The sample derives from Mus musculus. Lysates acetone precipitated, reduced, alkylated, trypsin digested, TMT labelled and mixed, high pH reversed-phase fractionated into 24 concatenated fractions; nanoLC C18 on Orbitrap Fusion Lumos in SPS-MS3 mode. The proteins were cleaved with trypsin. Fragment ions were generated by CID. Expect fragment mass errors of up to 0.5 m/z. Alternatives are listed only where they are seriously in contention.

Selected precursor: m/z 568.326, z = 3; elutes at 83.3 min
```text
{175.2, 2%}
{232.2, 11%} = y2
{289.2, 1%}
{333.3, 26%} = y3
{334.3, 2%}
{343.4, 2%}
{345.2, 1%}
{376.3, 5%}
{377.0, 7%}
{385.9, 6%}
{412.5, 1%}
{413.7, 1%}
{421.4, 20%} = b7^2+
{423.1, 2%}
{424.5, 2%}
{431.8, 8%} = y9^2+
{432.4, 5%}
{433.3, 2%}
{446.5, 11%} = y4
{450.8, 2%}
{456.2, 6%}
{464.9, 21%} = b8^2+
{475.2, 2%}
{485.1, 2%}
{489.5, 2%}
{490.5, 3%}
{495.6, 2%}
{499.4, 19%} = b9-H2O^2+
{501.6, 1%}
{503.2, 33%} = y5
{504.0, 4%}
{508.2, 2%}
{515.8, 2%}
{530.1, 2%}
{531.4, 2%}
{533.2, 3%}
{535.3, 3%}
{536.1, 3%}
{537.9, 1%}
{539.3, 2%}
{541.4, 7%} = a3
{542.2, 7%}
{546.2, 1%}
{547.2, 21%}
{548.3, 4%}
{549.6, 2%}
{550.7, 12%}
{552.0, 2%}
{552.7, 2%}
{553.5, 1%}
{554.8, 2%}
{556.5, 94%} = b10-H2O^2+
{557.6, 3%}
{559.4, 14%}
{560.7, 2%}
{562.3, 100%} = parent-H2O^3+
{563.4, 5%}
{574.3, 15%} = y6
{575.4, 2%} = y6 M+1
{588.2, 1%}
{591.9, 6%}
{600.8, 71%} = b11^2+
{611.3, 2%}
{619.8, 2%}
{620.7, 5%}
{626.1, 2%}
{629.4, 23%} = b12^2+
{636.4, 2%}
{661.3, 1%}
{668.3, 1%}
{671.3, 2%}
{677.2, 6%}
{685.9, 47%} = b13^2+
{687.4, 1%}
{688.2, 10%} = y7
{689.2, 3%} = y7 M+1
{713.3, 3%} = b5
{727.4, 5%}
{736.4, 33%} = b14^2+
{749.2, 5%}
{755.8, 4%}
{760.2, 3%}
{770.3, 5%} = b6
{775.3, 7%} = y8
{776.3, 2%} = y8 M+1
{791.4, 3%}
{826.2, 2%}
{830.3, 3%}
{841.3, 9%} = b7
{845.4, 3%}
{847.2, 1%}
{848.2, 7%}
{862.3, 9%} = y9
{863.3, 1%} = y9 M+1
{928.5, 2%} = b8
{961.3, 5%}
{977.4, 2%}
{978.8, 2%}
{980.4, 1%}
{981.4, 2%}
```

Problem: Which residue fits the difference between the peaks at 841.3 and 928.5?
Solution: Subtraction gives 87.2, which matches the residue mass of serine (S) (87.0).

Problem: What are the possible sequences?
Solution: (tmt)-ILLGSGASSNAGLTGR
Confidence: near certain, 99%
Competing matches: none in contention